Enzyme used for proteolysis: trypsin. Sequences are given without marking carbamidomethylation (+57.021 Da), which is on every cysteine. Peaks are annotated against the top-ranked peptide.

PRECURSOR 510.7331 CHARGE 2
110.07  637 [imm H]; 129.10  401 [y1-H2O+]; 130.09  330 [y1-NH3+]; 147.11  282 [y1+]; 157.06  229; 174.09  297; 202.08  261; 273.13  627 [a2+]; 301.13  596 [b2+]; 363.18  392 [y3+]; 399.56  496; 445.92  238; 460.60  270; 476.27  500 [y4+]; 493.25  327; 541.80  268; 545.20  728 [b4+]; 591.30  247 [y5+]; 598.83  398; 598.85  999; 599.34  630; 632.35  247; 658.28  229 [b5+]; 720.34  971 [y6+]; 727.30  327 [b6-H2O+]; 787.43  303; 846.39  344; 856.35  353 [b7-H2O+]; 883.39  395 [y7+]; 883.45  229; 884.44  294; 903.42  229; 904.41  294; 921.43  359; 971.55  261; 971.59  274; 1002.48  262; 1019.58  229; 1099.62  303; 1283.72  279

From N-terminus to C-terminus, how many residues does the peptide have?
Residue count: 8.

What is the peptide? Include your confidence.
{"HYEDLSEK": 0.99}

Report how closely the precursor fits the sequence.
The error is -4.3 ppm relative to the theoretical m/z of 510.7353.

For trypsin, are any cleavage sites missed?
None were missed.

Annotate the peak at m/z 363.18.
Assignment for m/z 363.18: y3+, i.e. the last 3 residues (SEK), charge 1+.